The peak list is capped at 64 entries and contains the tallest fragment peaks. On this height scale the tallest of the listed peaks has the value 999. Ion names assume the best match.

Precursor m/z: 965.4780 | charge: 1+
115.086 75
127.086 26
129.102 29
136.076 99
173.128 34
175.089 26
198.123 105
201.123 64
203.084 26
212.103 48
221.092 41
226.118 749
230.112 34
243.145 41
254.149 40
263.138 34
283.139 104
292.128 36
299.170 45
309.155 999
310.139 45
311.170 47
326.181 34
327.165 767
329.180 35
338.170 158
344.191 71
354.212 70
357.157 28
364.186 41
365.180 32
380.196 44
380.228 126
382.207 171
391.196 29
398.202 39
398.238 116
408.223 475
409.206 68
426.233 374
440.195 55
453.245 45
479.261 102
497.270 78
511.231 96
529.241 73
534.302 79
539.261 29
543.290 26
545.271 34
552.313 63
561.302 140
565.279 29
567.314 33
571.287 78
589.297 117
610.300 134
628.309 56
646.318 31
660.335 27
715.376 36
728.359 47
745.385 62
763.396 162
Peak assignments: y3 = 338.170, y7 = 763.396, b2 = 203.084, b5 = 529.241, b6 = 628.309, y7-H2O = 745.385, b5-H2O = 511.231, b6-H2O = 610.300, a2 = 175.089, immonium Y = 136.076
Call: AMPQTVYGV
Certainty: highly likely
Matched intensity: 13%
Cleavages seen: 3 of 8
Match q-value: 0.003
Protein: Stromal membrane-associated protein 2 (SMAP2, Q8WU79)
Location: 368-376
Measured neutral mass: 964.471 Da
Residues whose order the peaks leave open: A1-M2, P3-T5, Y7-V9

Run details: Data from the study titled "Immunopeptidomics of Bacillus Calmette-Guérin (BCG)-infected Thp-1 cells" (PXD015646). Conditions of this sample: organism: Homo sapiens infected with Mycobacterium bovis BCG; strain: THP-1; material: macrophage-like cells (PMA-differentiated); treatment: infection with BCG-GFP; extract: HLA class I-bound peptides (W6/32 immunoprecipitation); fraction: pooled odd HPLC fractions. The peptides were analyzed without enzymatic digestion. Mass spectrometer: Orbitrap Fusion Lumos.